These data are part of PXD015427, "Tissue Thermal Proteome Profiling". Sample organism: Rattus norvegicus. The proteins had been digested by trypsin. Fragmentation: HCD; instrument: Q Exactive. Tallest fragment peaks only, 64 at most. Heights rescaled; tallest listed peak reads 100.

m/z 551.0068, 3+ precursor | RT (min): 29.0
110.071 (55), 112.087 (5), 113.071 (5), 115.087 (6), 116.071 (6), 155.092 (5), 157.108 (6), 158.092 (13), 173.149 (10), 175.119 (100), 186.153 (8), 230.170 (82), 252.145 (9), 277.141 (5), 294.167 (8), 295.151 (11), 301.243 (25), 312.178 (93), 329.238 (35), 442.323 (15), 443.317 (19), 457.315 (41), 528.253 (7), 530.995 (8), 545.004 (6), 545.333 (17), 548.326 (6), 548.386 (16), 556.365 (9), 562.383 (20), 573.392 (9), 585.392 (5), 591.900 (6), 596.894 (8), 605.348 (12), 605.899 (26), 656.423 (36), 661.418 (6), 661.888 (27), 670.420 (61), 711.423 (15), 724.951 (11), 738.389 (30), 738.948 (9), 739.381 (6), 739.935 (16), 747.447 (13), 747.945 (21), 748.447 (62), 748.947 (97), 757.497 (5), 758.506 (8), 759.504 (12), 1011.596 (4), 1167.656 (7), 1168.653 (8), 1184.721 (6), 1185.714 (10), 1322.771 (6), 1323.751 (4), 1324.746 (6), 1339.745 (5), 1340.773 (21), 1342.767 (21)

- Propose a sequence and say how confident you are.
  [+229.1629]-VINK[+229.1629]PISEHR
Reliability: 0.99

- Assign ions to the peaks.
  m/z 175.119: y1
m/z 312.178: y2
m/z 528.253: y4
m/z 738.389: y6
m/z 548.326: y7++
m/z 605.348: y8++
m/z 1322.771: y9
m/z 661.888: y9++
m/z 329.238: b1
m/z 442.323: b2
m/z 556.365: b3
m/z 457.315: b4++
m/z 562.383: b6++
m/z 605.899: b7++
m/z 670.420: b8++
m/z 738.948: b9++
m/z 157.108: y1-H2O
m/z 158.092: y1-NH3
m/z 294.167: y2-H2O
m/z 295.151: y2-NH3
m/z 596.894: b7-H2O++
m/z 661.418: b8-H2O++
m/z 301.243: a1
m/z 545.004: parent-H2O+++
m/z 545.333: parent-NH3+++
m/z 585.392: int INK[+229.1629]
m/z 110.071: imm. H
m/z 112.087: imm. R-NH3
m/z 230.170: tag ion

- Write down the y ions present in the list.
  y1, y2, y4, y6, y7, y8 and y9.